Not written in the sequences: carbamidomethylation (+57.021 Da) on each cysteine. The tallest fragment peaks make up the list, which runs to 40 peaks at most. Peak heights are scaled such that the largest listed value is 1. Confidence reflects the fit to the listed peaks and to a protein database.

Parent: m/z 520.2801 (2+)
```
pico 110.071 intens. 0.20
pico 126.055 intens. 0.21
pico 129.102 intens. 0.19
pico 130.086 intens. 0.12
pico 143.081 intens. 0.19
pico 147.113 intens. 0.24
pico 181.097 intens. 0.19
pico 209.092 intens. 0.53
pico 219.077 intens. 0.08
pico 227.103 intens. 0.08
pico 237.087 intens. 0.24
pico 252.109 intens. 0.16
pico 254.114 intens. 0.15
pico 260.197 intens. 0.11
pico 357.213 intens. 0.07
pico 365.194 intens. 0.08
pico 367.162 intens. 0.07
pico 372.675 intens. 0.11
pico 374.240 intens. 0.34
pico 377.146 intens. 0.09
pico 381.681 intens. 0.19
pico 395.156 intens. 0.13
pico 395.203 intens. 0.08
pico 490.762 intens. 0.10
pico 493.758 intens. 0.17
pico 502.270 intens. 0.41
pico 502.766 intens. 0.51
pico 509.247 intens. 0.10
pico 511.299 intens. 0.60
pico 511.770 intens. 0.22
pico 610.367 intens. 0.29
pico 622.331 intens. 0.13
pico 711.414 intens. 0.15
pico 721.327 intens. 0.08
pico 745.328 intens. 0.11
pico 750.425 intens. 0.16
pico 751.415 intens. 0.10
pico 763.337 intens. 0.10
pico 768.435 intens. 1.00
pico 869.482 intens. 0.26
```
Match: [+42.0106]-QTGTVHNLK
Posterior probability: 0.90
Elemental formula: C44H74N14O15 | Monoisotopic mass: 1038.5458 Da | Bonds covered: 8 of 8 | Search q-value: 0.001 | Taxon: Flavobacterium johnsoniae | Measured neutral mass: 1038.546 Da | Stretches of unproven order: none
Peaks accounted for: 768.435 y7 | 511.299 y4 | 374.240 y3 | 610.367 y5 | 869.482 y8 | 147.113 y1 | 511.770 prec-NH3(2+) | 110.071 immonium H | 381.681 b7-H2O(2+) | 143.081 a1 | 129.102 y1-H2O | 252.109 HN internal | 750.425 y7-H2O | 711.414 y6 | 254.114 b2-H2O | 130.086 y1-NH3 | 260.197 y2 | 763.337 b7-NH3 | 751.415 y7-NH3 | 365.194 HNL internal | 395.203 GTVH internal | 357.213 y3-NH3

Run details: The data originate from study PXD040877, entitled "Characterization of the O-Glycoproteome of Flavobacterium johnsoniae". Sample organism: Flavobacterium johnsoniae UW101. The sample: strain: UW101; extract: SDS-PAGE gel bands, trypsin digest. The proteins were cleaved with trypsin. The measurements were made on Orbitrap Fusion Lumos.